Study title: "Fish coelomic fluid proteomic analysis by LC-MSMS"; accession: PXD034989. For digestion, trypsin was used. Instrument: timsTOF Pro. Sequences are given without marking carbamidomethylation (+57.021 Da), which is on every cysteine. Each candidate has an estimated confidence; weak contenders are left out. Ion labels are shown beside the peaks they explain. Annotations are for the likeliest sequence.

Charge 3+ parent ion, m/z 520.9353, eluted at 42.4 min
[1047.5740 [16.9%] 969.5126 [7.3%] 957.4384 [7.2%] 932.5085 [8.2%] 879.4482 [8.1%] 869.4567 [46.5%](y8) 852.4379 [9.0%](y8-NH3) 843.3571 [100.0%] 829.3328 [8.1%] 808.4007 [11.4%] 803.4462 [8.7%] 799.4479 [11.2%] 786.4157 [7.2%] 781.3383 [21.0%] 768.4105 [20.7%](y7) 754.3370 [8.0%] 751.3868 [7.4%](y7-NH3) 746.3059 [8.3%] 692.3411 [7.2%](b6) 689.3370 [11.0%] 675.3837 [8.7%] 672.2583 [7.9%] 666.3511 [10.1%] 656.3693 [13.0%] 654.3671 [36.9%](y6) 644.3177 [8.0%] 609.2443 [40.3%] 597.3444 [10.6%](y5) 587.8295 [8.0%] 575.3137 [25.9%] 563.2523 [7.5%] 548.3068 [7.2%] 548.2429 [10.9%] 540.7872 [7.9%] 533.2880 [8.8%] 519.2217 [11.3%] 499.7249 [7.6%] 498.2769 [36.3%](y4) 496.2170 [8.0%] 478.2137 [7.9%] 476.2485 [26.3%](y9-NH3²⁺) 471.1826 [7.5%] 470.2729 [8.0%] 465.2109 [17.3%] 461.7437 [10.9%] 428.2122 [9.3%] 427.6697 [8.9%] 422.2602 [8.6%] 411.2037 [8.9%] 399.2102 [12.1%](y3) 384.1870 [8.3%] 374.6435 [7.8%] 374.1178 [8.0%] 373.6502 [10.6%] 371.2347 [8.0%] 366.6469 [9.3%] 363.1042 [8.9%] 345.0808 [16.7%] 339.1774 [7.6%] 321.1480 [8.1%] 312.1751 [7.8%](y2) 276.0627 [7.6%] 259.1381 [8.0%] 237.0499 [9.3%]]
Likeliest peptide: LAMNYVTNGVVSHR, secure
Modifications: none
Chemical formula: C67H109N21O20S
Explained intensity: 26%
Backbone bonds with an ion: 7 of 13
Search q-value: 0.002
Measured neutral mass: 1559.784 Da